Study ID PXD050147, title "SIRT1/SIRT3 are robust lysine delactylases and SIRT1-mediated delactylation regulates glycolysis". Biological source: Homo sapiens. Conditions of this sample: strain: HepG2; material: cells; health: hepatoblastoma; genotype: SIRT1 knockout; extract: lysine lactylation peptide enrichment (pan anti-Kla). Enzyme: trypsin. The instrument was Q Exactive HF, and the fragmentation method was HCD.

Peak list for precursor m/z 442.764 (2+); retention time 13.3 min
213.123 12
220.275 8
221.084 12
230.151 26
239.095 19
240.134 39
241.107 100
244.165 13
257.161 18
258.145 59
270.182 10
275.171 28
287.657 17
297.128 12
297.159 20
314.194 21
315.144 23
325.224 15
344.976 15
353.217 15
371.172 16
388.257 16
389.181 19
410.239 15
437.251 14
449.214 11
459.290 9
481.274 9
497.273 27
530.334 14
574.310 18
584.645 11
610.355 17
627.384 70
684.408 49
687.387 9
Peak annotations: 230.151 y4++, 240.134 b2-H2O, 257.161 y2-H2O, 258.145 b2, 275.171 y2, 297.159 internal GPAA, 314.194 y6++, 353.217 internal PAAI, 388.257 y3, 459.290 y4, 497.273 b5, 530.334 y5, 610.355 b6, 627.384 y6, 684.408 y7
Shortlist: {"K(+72.02)GPAAIQK": "75%"}
Observed mass: 883.513 Da